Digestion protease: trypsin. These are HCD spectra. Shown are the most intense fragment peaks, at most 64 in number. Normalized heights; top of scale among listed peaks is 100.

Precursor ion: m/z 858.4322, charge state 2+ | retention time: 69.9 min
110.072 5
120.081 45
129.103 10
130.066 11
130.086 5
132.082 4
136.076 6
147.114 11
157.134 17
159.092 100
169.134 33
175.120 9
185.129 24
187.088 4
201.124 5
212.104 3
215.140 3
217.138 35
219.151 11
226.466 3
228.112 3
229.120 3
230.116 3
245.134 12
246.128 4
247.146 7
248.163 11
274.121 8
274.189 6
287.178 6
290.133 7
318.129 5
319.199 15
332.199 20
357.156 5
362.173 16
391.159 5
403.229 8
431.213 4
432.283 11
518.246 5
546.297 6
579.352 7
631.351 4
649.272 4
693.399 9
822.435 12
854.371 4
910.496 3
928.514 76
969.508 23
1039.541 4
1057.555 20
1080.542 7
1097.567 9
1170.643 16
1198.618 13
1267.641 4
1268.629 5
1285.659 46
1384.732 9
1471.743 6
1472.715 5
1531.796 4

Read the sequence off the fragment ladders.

At charge 2+, a precursor m/z of 858.4322 gives a neutral mass of 1714.850 Da.

y series, C-terminal residue first, counted from water plus a proton (19.018):
y1 147.114: +128.096 = K
y2 248.163: +101.049 = T
y3 319.199: +71.036 = A
y4 432.283: +113.084 = L/I
y5 579.352: +147.069 = F
y6 693.399: +114.047 = N
y7 822.435: +129.036 = E
y8 969.508: +147.073 = F
y9 1097.567: +128.059 = Q
y10 1198.618: +101.051 = T
y11 1285.659: +87.041 = S
Remainder from the last y ion to MH+: 430.20 = an unread stretch

Starting from a proton (1.007), the b series reads from the N-terminus:
b2 245.134: +244.127 = possibly F + P, or L/I + M (order not shown)
b3 431.213: +186.079 = W
b4 518.246: +87.033 = S

Partial sequence: [244.127 Da]WSTQFENFLATK. Leu and Ile weigh the same, so both are written L.

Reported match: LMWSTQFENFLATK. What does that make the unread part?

244.127 Da is LM, whose residues add up to 244.125.
The peptide's calculated mass is 1714.839 Da.

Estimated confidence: highly likely
Annotation: imm. F at 120.081 | y1-H2O at 129.103 | y1-NH3 at 130.086 | y1 at 147.114 | imm. W at 159.092 | internal-TQ-H2O at 212.104 | a2 at 217.138 | internal-TQ at 230.116 | b2 at 245.134 | y2 at 248.163 | internal-WS at 274.121 | internal-MW-CO at 290.133 | internal-MW at 318.129 | y3 at 319.199 | b3 at 431.213 | y4 at 432.283 | b4 at 518.246 | y5 at 579.352 | y6 at 693.399 | y7 at 822.435 | y8 at 969.508 | y9-NH3 at 1080.542 | y9 at 1097.567 | y10 at 1198.618 | y11-H2O at 1267.641 | y11-NH3 at 1268.629 | y11 at 1285.659
Looks chimeric with: AIFVDLEPTVIDEVR (2+, m/z 858.47): y1 at 175.120 | b2 at 185.129 | y2 at 274.189 | b3 at 332.199 | y3 at 403.229 | b5 at 546.297 | y8 at 928.514 | y9 at 1057.555 | y10 at 1170.643 | y12 at 1384.732